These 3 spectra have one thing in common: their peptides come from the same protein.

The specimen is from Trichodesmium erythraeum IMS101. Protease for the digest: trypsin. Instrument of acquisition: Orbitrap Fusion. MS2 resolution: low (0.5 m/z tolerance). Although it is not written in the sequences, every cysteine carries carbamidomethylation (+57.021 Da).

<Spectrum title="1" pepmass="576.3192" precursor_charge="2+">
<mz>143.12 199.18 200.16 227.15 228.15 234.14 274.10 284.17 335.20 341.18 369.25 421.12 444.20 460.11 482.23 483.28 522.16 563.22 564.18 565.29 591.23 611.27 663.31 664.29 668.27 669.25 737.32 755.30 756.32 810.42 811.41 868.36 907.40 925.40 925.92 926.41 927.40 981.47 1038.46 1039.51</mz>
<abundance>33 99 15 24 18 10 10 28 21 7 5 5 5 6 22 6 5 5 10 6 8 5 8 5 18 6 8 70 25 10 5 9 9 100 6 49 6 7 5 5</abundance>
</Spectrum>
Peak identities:
  234.14 y2 +SK
  335.20 y3 +T
  482.23 y4 +F
  611.27 y5 +E
  668.27 y6 +G
  755.30 y7 +S
  868.36 y8 +I
  925.40 y9 +G
  1038.46 y10 +I
  227.15 b2 +LI
  284.17 b3 +G
  737.32 y7-H2O
  907.40 y9-H2O
  199.18 a2
  369.25 a4
  483.28 y4 isotope
  669.25 y6 isotope
  756.32 y7 isotope
Leading candidate: LIGISGEFTSK - high

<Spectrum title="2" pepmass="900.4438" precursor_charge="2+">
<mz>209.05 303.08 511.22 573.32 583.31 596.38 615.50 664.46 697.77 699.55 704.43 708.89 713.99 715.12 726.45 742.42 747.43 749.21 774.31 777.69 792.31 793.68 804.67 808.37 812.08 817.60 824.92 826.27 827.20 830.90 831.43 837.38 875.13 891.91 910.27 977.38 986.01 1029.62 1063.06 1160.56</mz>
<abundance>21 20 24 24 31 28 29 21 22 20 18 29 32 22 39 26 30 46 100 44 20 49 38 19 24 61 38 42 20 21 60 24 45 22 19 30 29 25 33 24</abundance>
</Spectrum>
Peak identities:
  831.43 y8
  1160.56 y11 +TID
  713.99 y13 2+ +HE
  511.22 b5
  837.38 b8-NH3
  303.08 b3 or y3
  749.21 y14 2+ or b14 2+
Leading candidate: SQSAHETIDLTAQDGVK - fairly high

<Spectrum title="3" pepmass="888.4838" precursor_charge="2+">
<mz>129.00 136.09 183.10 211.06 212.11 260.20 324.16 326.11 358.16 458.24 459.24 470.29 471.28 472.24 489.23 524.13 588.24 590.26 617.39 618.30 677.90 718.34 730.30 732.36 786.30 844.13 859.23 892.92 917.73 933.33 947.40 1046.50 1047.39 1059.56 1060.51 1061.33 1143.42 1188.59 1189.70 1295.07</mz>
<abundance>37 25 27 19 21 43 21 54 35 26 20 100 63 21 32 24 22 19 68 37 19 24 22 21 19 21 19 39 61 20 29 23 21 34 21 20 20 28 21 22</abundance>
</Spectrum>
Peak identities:
  260.20 y2 +IK
  470.29 y4 +PI
  617.39 y5 +F
  730.30 y6 +I
  1059.56 y9 +TDL
  1188.59 y10 +E
  588.24 b5
  933.33 b8 +ETD
  1046.50 b9 +L
  129.00 y1-H2O
  136.09 imm(Y)
  1060.51 y9 isotope
  1189.70 y10 isotope
Leading candidate: VPNNYETDLIFPIIK - high

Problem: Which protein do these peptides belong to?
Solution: Alanine--tRNA ligase (alaS, Q10VG8).

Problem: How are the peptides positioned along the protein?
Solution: VPNNYETDLIFPIIK (238-252), LIGISGEFTSK (315-325), SQSAHETIDLTAQDGVK (431-447).

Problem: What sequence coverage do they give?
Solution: Coverage by residue: 43 of 874 (5%).